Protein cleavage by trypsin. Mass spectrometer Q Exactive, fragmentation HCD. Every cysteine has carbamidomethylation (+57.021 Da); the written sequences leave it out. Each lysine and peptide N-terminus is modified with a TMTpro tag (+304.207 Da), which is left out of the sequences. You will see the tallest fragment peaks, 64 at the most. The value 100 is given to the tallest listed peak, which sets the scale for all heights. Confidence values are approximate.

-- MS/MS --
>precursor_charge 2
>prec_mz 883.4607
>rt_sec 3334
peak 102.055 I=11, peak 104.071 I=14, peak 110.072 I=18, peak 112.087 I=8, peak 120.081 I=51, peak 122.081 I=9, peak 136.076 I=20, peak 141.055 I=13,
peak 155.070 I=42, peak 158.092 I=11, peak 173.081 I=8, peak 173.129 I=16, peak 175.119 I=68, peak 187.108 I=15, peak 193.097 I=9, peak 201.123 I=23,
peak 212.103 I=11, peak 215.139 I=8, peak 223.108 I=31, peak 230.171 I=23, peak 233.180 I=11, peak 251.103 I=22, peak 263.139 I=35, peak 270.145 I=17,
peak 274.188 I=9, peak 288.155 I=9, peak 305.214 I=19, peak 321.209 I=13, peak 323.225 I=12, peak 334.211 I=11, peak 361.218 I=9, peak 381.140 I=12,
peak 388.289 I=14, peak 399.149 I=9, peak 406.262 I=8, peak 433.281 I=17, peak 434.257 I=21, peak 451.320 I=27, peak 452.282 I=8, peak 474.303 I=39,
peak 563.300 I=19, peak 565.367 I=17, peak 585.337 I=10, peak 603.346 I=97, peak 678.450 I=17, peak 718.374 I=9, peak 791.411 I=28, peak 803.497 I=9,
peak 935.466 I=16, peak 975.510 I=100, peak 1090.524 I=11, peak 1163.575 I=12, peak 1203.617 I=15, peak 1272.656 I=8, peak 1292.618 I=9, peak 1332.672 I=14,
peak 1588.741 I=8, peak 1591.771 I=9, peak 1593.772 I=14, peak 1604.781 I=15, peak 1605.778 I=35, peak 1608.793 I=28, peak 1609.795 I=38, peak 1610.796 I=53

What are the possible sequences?
EELDSGLDELSVR
ID confidence: 99%
Alternative assignments: none

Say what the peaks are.
| m/z | ion |
|---|---|
| 102.06 | Imm-E |
| 112.09 | Imm-R-NH3 |
| 158.09 | y1-NH3 |
| 175.12 | y1 |
| 274.19 | y2 |
| 305.21 | tag ion |
| 361.22 | y3 |
| 406.26 | a1 |
| 434.26 | b1 |
| 474.30 | y4 |
| 563.30 | b2 |
| 585.34 | y5-H2O |
| 603.35 | y5 |
| 718.37 | y6 |
| 791.41 | b4 |
| 935.47 | b6 |
| 975.51 | y9 |
| 1163.58 | b8 |
| 1203.62 | y11 |
| 1292.62 | b9 |
| 1332.67 | y12 |

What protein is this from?
PALM2-AKAP2 fusion protein (PALM2AKAP2, Q9Y2D5), residues 700 to 712.

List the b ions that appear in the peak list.
b1, b2, b4, b6, b8 and b9.